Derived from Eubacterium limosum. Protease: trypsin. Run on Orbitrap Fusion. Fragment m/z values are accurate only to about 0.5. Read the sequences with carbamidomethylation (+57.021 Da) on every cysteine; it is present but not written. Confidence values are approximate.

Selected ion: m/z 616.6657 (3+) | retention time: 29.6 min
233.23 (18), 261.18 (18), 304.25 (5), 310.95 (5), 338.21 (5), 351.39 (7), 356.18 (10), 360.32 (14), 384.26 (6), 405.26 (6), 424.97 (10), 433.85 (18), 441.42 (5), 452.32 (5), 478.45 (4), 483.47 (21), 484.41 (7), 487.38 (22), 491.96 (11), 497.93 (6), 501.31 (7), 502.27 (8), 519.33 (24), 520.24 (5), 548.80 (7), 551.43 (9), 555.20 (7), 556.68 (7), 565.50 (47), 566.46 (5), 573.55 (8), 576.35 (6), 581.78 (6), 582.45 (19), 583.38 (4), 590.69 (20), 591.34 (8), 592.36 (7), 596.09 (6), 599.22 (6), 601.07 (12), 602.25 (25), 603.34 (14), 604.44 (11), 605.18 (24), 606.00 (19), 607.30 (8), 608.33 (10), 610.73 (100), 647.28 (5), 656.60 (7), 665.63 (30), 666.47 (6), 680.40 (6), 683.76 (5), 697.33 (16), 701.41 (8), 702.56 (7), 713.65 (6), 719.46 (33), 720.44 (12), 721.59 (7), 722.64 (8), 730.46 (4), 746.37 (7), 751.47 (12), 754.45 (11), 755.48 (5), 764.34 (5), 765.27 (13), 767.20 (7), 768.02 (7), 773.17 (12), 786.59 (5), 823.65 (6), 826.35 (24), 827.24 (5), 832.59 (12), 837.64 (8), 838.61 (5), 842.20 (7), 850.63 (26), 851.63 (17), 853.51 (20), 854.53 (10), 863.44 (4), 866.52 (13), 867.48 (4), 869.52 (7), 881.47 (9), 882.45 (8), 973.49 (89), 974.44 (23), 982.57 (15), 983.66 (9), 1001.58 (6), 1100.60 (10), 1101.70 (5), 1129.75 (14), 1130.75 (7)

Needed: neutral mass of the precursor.
The m/z less the proton mass (1.00728), all multiplied by 3, is 1846.975 Da.

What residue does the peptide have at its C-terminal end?
The residue is arginine (R).

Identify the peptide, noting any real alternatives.
KIQLVGDDLFVTNTER (firm, 99%)

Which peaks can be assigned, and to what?
304.25 = y2 | 360.32 = y6²⁺ | 405.26 = y3 | 433.85 = y7²⁺ | 491.96 = b9²⁺ | 501.31 = y4-H2O | 502.27 = y4-NH3 | 519.33 = y4 | 520.24 = y4 isotope | 565.50 = b10²⁺ | 582.45 = b5 | 583.38 = b5 isotope | 610.73 = precursor-H2O³⁺ | 665.63 = b12²⁺ | 701.41 = y6-H2O | 719.46 = y6 | 720.44 = y6 isotope | 722.64 = b13²⁺ | 754.45 = b7 | 755.48 = b7 isotope | 773.17 = b14²⁺ | 837.64 = b15²⁺ | 866.52 = y7 | 867.48 = y7 isotope | 869.52 = b8 | 982.57 = b9 | 983.66 = b9 isotope | 1129.75 = b10 | 1130.75 = b10 isotope